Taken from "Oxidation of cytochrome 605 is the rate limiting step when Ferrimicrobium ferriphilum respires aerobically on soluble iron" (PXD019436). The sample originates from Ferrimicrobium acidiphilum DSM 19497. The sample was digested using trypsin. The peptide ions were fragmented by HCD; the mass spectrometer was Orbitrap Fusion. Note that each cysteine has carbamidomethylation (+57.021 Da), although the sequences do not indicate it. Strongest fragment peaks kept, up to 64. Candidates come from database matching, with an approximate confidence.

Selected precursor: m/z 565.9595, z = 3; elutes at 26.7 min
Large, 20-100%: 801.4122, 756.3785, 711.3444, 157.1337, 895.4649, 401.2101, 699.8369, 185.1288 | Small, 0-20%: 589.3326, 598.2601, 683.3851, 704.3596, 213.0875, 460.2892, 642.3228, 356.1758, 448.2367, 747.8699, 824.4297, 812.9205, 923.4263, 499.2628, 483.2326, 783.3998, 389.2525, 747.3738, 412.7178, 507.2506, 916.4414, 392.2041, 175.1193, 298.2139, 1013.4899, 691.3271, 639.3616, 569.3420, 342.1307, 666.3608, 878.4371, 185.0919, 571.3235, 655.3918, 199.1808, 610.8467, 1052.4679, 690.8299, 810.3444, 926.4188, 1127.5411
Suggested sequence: ALLDRNPDPDEATIR (0.99)
Modifications: none
Formula: C71H118N22O26
Share of listed intensity explained: 84%
Cleavages seen: 13 of 14
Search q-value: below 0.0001
From protein: Carbon monoxide dehydrogenase small chain (cutS, A0A0D8FW06)
Protein positions: 111-125
Protein's organism: Ferrimicrobium acidiphilum
Measured neutral mass: 1694.857 Da
Peaks accounted for:
| m/z | ion |
|---|---|
| 157.1337 | a2 |
| 175.1193 | y1 |
| 185.0919 | PD-CO internal |
| 185.1288 | b2 |
| 213.0875 | PD internal |
| 298.2139 | b3 |
| 342.1307 | PDE internal |
| 389.2525 | y3 |
| 392.2041 | y7-H2O(2+) |
| 401.2101 | y7(2+) |
| 448.2367 | b8(2+) |
| 460.2892 | y4 |
| 483.2326 | DRNP internal |
| 499.2628 | LDRN internal |
| 507.2506 | y9(2+) |
| 569.3420 | b5 |
| 571.3235 | y5-H2O |
| 589.3326 | y5 |
| 642.3228 | y11(2+) |
| 655.3918 | a6 |
| 666.3608 | b6-NH3 |
| 683.3851 | b6 |
| 690.8299 | y12-H2O(2+) |
| 691.3271 | y12-NH3(2+) |
| 699.8369 | y12(2+) |
| 704.3596 | y6 |
| 747.3738 | y13-H2O(2+) |
| 747.8699 | y13-NH3(2+) |
| 756.3785 | y13(2+) |
| 783.3998 | y7-H2O |
| 801.4122 | y7 |
| 812.9205 | y14(2+) |
| 878.4371 | b8-NH3 |
| 895.4649 | b8 |
| 916.4414 | y8 |
| 1013.4899 | y9 |
| 1127.5411 | y10 |